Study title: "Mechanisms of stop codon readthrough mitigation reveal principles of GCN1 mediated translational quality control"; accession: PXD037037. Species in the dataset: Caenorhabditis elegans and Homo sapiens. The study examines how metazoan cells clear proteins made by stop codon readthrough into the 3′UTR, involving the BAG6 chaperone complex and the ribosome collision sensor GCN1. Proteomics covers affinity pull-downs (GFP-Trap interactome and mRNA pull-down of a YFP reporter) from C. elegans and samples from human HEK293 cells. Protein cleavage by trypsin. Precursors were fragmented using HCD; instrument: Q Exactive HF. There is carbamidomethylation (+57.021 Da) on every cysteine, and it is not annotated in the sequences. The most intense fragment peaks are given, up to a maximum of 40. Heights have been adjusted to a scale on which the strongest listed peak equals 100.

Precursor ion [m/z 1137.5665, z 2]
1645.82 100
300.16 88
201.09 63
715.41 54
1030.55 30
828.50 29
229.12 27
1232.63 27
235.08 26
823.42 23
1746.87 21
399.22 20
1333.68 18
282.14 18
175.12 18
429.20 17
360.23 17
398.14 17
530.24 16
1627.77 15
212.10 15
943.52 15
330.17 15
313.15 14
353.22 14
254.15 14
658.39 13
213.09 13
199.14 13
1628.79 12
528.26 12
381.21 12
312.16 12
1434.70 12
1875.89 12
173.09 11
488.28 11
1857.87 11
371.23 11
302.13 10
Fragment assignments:
173.09 → a2
199.14 → internal VV
201.09 → b2
212.10 → internal PN
229.12 → internal VE
282.14 → b3-H2O
300.16 → b3
312.16 → internal VET-H2O
313.15 → internal TPN
330.17 → internal VET
360.23 → y3
371.23 → a4
381.21 → b4-H2O
399.22 → b4
488.28 → y4
528.26 → b5
658.39 → y6
715.41 → y7
823.42 → y15^2
828.50 → y8
943.52 → y9
1030.55 → y10
1232.63 → y11
1333.68 → y12
1628.79 → y15-NH3
1645.82 → y15
1746.87 → y16
1875.89 → y17
Interpretation: EAVVETPNTTW[Oxidation]SDIGGLQNVK
Estimated probability: 90%
Mods: oxidation on W11
Chemical formula: C98H156N26O36
Monoisotopic mass: 2273.1176 Da
Precursor mass error: +0.4 ppm
Intensity explained: 80%
Bond coverage: 14 of 20
Measured neutral mass: 2273.118 Da